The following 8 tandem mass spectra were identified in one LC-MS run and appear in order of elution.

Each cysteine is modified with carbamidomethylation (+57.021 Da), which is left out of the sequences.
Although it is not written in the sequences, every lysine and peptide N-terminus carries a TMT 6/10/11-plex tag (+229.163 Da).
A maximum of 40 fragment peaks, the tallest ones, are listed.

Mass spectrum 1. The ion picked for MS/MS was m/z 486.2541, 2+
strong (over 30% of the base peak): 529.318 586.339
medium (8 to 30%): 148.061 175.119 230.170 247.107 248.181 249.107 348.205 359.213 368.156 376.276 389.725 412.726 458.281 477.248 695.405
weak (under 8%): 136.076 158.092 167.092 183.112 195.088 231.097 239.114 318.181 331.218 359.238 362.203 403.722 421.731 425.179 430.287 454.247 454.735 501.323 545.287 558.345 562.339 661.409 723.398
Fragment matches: 586.34 -> b4, 529.32 -> b3, 230.17 -> tag ion, 359.21 -> b1, 458.28 -> b2, 412.73 -> b6²⁺, 477.25 -> precursor-H2O²⁺, 249.11 -> y2, 368.16 -> y3-H2O, 695.41 -> a5, 148.06 -> y1, 331.22 -> a1, 362.20 -> b5²⁺, 195.09 -> GH internal, 167.09 -> GH-CO internal, 239.11 -> HT internal, 403.72 -> b6-H2O²⁺, 430.29 -> a2, 558.35 -> a4, 425.18 -> y4-H2O, 501.32 -> a3, 231.10 -> y2-H2O, 723.40 -> b5
Call: EVAGHTE (0.98)
Matched intensity: 73%
Protein match: Keratin, type I cytoskeletal 19 (KRT19, P08727)
Cleavage: one end was not made by the enzyme
Residues whose order the peaks leave open: none

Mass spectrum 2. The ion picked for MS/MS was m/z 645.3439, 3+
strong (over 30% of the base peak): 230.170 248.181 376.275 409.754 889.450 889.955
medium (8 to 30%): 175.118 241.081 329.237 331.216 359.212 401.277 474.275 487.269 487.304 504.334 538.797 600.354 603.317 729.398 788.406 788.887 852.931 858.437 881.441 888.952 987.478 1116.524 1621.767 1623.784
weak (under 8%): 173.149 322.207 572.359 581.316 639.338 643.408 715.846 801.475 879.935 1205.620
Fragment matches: 230.17 -> tag ion, 376.28 -> y1, 409.75 -> y5²⁺, 487.27 -> b2, 729.40 -> b4, 504.33 -> y2, 359.21 -> b1, 600.35 -> b3, 858.44 -> b5, 474.28 -> y6²⁺, 603.32 -> y8²⁺, 1116.52 -> b7, 788.41 -> y11²⁺, 331.22 -> a1, 987.48 -> b6, 538.80 -> y7²⁺, 487.30 -> y2-NH3, 801.48 -> y5-NH3, 715.85 -> b10²⁺, 639.34 -> precursor-H2O³⁺, 643.41 -> y3-NH3, 572.36 -> a3, 322.21 -> y3-NH3²⁺, 1205.62 -> y8
Call: EQLEEEESARQK (0.99)
Matched intensity: 60%
Protein match: Myosin-9 (MYH9, P35579)
Cleavage: one end was not made by the enzyme
Residues whose order the peaks leave open: S8-R10

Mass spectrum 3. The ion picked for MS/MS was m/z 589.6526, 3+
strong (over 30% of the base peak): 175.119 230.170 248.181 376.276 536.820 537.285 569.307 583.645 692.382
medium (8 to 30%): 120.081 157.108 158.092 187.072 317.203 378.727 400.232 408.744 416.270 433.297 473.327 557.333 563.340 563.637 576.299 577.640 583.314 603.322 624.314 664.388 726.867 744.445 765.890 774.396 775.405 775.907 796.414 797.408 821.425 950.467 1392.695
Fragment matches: 175.12 -> y1, 230.17 -> tag ion, 583.65 -> precursor-NH3³⁺, 692.38 -> b4, 821.43 -> b5, 416.27 -> b2, 563.34 -> b3, 317.20 -> b1, 408.74 -> y6²⁺, 120.08 -> Imm-F, 950.47 -> b6, 796.41 -> b11²⁺, 158.09 -> y1-NH3, 583.31 -> precursor-H2O³⁺, 603.32 -> b8²⁺, 400.23 -> y6-NH3²⁺, 664.39 -> a4, 157.11 -> y1-H2O
Call: SVFEEEVRETRR with an M+1 precursor (0.99)
Matched intensity: 51%
Protein match: Lamin-B2 (LMNB2, Q03252)
Residues whose order the peaks leave open: V7-R8, E9-R11

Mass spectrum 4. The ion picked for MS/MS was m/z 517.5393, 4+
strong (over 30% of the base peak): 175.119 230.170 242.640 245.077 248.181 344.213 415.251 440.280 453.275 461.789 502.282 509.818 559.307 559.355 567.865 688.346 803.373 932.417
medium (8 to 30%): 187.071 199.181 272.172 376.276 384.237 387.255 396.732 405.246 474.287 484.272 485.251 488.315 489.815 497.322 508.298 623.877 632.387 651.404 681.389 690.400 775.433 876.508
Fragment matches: 559.31 -> b4, 415.25 -> b2, 803.37 -> b6, 502.28 -> b3, 344.21 -> b1, 230.17 -> tag ion, 461.79 -> y8²⁺, 932.42 -> b7, 509.82 -> y9-NH3²⁺, 453.28 -> y8-NH3²⁺, 688.35 -> b5, 567.87 -> y10²⁺, 245.08 -> ED internal, 559.36 -> y10-NH3²⁺, 175.12 -> y1, 387.26 -> a2, 396.73 -> y7-NH3²⁺, 187.07 -> GE internal, 623.88 -> y11-NH3²⁺, 405.25 -> y7²⁺, 484.27 -> b3-H2O, 632.39 -> y11²⁺, 474.29 -> a3, 485.25 -> b3-NH3, 272.17 -> y2, 681.39 -> y12-NH3²⁺, 508.30 -> y4-NH3
Call: NASGEDEVLLGARPRPR with an M+1 precursor (0.99)
Matched intensity: 76%
Protein match: ATP-binding cassette sub-family C member 3 (ABCC3, O15438)
Residues whose order the peaks leave open: V8-L9, G11-R15

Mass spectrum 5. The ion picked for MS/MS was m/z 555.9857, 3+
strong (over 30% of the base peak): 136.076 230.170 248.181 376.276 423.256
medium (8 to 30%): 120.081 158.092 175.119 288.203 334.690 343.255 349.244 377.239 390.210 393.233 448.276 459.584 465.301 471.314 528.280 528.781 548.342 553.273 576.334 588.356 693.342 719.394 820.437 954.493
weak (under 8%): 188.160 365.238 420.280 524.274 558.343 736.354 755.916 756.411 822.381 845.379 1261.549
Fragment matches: 230.17 -> tag ion, 423.26 -> y5²⁺, 376.28 -> y1, 820.44 -> b5, 120.08 -> Imm-F, 343.26 -> b1, 471.31 -> b2, 558.34 -> b3
Call: LQSFDSPERK with an M+1 precursor (0.99)
Matched intensity: 33%
Protein match: RNA-binding protein 6 (RBM6, P78332)
Residues whose order the peaks leave open: F4-D5, S6-R9

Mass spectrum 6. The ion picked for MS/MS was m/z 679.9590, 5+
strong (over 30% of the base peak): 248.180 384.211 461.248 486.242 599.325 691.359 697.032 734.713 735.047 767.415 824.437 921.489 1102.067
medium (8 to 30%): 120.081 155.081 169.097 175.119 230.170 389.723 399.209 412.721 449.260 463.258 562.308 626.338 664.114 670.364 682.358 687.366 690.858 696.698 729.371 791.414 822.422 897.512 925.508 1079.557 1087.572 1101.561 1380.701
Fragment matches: 735.05 -> b17³⁺ iso1, 921.49 -> y9, 734.71 -> b17³⁺, 824.44 -> y8, 486.24 -> y4, 767.42 -> y7, 697.03 -> b16³⁺ iso1, 599.33 -> y5, 384.21 -> y7²⁺, 1102.07 -> b17²⁺ iso1, 461.25 -> y9²⁺, 691.36 -> b10²⁺ iso1, 463.26 -> b6²⁺, 670.36 -> y6, 696.70 -> b16³⁺, 690.86 -> b10²⁺, 562.31 -> b8²⁺, 1101.56 -> b17²⁺, 155.08 -> PG internal, 412.72 -> y8²⁺, 791.41 -> b19³⁺, 230.17 -> tag ion, 175.12 -> y1, 925.51 -> b6, 169.10 -> PA internal, 897.51 -> a6, 120.08 -> Imm-F, 626.34 -> b9²⁺, 1079.56 -> y11, 389.72 -> b5²⁺, 399.21 -> y3, 1380.70 -> b10
Call: RTGFSFPTQEPRPQTQNLGTPGPALSHSR with an M+2 precursor (0.95)
Matched intensity: 87%
Protein match: Vinexin (SORBS3, O60504)
Residues whose order the peaks leave open: R1-S5, P7-T8, P11-Q16, H27-S28

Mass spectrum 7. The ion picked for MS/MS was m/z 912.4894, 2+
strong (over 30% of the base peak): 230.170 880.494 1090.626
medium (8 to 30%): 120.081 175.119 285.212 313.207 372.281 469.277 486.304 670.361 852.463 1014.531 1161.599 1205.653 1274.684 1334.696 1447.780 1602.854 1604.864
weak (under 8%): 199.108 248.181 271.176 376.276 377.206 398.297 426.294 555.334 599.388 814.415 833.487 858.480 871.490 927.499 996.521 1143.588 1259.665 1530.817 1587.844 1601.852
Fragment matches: 880.49 -> precursor-CH4SO²⁺, 1090.63 -> y10, 230.17 -> tag ion, 670.36 -> b4-CH4SO, 175.12 -> y1, 469.28 -> y4-NH3, 486.30 -> y4, 1447.78 -> y13, 1274.68 -> b10-CH4SO, 1205.65 -> y11, 1334.70 -> y12, 1014.53 -> b8-CH4SO, 1161.60 -> b9-CH4SO, 120.08 -> Imm-F, 814.42 -> b6-CH4SO, 555.33 -> b3-CH4SO, 377.21 -> b1, 426.29 -> b2-CH4SO, 927.50 -> b7-CH4SO, 833.49 -> y7, 599.39 -> y5, 271.18 -> y2-NH3
Call: M(ox)IEN(deam)GSLSFLPTLR (0.99)
Matched intensity: 70%
Protein match: Biglycan (BGN, P21810)
Residues whose order the peaks leave open: G5-L7, S8-F9, P11-L13

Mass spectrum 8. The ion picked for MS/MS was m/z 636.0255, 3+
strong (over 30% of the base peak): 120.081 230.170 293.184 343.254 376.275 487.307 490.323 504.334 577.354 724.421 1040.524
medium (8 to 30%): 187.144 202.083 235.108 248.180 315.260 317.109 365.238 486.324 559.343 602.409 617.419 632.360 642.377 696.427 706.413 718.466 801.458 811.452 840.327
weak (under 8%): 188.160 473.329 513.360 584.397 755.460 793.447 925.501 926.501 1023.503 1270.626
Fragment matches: 504.33 -> y2, 230.17 -> tag ion, 120.08 -> Imm-F, 376.28 -> y1, 577.35 -> b3, 1040.52 -> b7, 343.25 -> b1, 490.32 -> b2, 487.31 -> y2-NH3, 724.42 -> b4, 617.42 -> y3, 315.26 -> a1, 718.47 -> y4, 811.45 -> b5, 559.34 -> b3-H2O, 696.43 -> a4, 235.11 -> FS internal, 486.32 -> y2-H2O, 706.41 -> b4-H2O, 202.08 -> SN internal, 317.11 -> SND internal, 793.45 -> b5-H2O, 926.50 -> b6 iso1, 1270.63 -> b9-H2O, 925.50 -> b6, 1023.50 -> b7-NH3
Call: IFSFSNDFTIQK with an M+1 precursor (0.99)
Matched intensity: 85%
Protein match: Leucine-rich repeat serine/threonine-protein kinase 2 (LRRK2, Q5S007)
Residues whose order the peaks leave open: none

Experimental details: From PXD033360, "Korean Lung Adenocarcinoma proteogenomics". This one is from Homo sapiens. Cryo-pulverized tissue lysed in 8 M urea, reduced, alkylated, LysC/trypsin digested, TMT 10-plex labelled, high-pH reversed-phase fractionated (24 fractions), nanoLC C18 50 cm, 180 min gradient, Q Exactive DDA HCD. Sample conditions: material: lung tissue; clinical group: never-smoker lung adenocarcinoma without EGFR or ALK alteration; extract: tryptic peptides, high-pH reversed-phase fraction, global proteome; fraction: 1. The proteins had been digested by trypsin. Setup: Q Exactive, HCD.